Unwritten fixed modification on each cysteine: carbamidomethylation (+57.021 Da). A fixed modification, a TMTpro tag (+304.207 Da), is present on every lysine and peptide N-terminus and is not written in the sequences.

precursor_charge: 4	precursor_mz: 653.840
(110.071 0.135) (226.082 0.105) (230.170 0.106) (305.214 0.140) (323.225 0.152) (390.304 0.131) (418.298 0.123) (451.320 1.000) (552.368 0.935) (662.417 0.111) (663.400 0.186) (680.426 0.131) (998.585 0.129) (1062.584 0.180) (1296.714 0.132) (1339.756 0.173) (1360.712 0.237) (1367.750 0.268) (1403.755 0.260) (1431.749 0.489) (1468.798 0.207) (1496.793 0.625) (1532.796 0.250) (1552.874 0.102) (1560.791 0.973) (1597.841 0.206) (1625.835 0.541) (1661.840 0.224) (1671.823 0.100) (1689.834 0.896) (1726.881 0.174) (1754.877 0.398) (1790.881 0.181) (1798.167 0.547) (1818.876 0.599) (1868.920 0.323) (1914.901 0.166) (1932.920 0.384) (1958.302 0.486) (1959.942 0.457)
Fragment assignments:
ion	m/z
y1 +K	451.32
y2 +T	552.37
y3 +Q	680.43
b1 +I	418.30
b6	1062.58
b10	1360.71
b11 +A	1431.75
b12 +E	1560.79
b13 +E	1689.83
b14 +E	1818.88
b15 +N	1932.92
y3-H2O	662.42
y3-NH3	663.40
b6-CH4SO	998.59
b10-CH4SO	1296.71
b11-CH4SO	1367.75
b12-CH4SO	1496.79
b13-CH4SO	1625.84
b13-H2O	1671.82
b14-CH4SO	1754.88
b15-CH4SO	1868.92
b15-H2O	1914.90
a1	390.30
a11	1403.76
a12	1532.80
a13	1661.84
a14	1790.88
immonium H	110.07
tag ion	305.21
Top hit: IM[+15.9949]GFHRPGSGAEEENQTK (99%)
Elemental formula: C99[13C]14H180N28[15N]4O36S | Theoretical neutral mass: 2611.3310 Da | Intensity explained: 79% | Bonds covered: 10 of 17 | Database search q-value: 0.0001 | Residues whose order the peaks leave open: M2-R6, P7-G10

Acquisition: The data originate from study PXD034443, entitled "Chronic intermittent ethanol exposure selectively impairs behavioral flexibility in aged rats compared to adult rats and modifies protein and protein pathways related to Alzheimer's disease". Sample organism: Rattus norvegicus. The sample: material: hippocampus; time: aged (70 weeks old at start); tmt mix: ethanol gavage and water gavage rats; fraction: 3. The digest was prepared with trypsin. Data were collected on Q Exactive HF.